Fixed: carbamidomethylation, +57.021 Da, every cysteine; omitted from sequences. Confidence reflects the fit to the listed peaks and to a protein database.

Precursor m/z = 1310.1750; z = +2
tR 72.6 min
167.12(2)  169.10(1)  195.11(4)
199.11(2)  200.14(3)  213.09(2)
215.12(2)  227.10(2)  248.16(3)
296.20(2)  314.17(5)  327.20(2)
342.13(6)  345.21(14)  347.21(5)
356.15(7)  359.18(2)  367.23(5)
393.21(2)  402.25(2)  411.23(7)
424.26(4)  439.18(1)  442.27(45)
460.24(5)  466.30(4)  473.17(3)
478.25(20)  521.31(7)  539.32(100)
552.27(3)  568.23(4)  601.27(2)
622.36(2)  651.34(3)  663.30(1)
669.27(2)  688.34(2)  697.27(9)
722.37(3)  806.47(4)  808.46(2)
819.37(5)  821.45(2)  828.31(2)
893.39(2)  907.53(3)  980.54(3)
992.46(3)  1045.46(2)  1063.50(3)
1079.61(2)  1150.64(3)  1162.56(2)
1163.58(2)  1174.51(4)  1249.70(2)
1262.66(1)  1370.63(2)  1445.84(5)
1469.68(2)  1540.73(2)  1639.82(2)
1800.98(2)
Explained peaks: y5 at 539.32, y4 at 442.27, b4 at 478.25, y3 at 345.21, internal PDEPEE at 697.27, y5-H2O at 521.31, internal EPE at 356.15, internal PDE at 342.13, b4-H2O at 460.24, internal PVVA at 367.23, b7 at 819.37, y15 at 1445.84, b3 at 347.21, internal PVVAV at 466.30, y8 at 806.47, internal PP at 195.11, internal PDEPE at 568.23, y4-H2O at 424.26, b10 at 1174.51, y12 at 1150.64, internal PEEPVV at 651.34, internal MPDE at 473.17, y2 at 248.16, y10 at 980.54, internal PEEPV at 552.27, internal AK at 200.14, b13 at 1469.68, internal EP at 227.10, internal PVV at 296.20, y3-H2O at 327.20, b15 at 1639.82, y18 at 1800.98, internal PPPT at 393.21, internal PT at 199.11, internal PP-CO at 167.12, y13 at 1249.70, b12 at 1370.63, y11 at 1079.61, b9 at 1045.46, internal PD at 213.09, b14 at 1540.73, internal PA at 169.10, internal PDEP at 439.18
What it could be:
#1 FAKMPDEPEEPVVAVSSPAVPPPTK (99%)
Mods: none
Theoretical neutral mass: 2618.3302 Da
Mass error: +2.0 ppm
Explained intensity: 86%
Bonds covered: 14 of 24
Neutral mass: 2618.335 Da

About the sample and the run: Biological source: Homo sapiens. The sample: strain: HEK293T; material: Myc-BRD4 immunoprecipitate gel band; genotype: overexpression of Myc-BRD4. Digestion protease: trypsin. For these measurements the instrument was Orbitrap Fusion Lumos and fragmentation was done by HCD.